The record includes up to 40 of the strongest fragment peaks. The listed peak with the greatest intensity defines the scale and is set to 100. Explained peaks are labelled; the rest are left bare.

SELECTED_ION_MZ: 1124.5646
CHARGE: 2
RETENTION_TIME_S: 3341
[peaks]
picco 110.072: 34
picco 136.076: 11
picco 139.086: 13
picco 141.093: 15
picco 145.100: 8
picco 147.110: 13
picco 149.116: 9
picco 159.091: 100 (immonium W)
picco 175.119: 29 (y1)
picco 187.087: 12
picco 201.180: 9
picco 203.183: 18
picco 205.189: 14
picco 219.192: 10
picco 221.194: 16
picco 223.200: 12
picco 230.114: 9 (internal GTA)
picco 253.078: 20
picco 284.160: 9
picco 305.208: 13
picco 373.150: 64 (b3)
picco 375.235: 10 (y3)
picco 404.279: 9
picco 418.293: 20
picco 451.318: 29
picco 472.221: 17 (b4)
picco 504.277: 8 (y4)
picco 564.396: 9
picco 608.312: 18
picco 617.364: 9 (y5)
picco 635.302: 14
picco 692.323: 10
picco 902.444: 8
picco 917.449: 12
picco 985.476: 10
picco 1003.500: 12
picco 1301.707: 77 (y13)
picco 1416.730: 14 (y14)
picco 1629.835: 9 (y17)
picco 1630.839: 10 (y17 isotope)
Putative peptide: DAWVFGGVDPSSGTAALLEVTR
P(correct): 90%
Modified residues: none; Formula: C100H154N26O33; Precursor mass error: -1.1 ppm; Matched intensity: 48%; Bonds covered: 9 of 21; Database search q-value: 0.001; From protein: Aminopeptidase NAALADL1 (C7M84_003070, A0A423TP75); Protein positions: 355-376; Protein's organism: Penaeus vannamei; Residues whose order the peaks leave open: D1-W3, G6-V8, P10-L17, V20-T21

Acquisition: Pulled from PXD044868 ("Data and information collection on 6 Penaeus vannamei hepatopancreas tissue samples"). Species sampled: Penaeus vannamei. Sample conditions: material: hepatopancreas; treatment: white spot syndrome virus infection; time: 12 h post infection. The peptides come from proteins digested with trypsin. Source instrument: Q Exactive HF.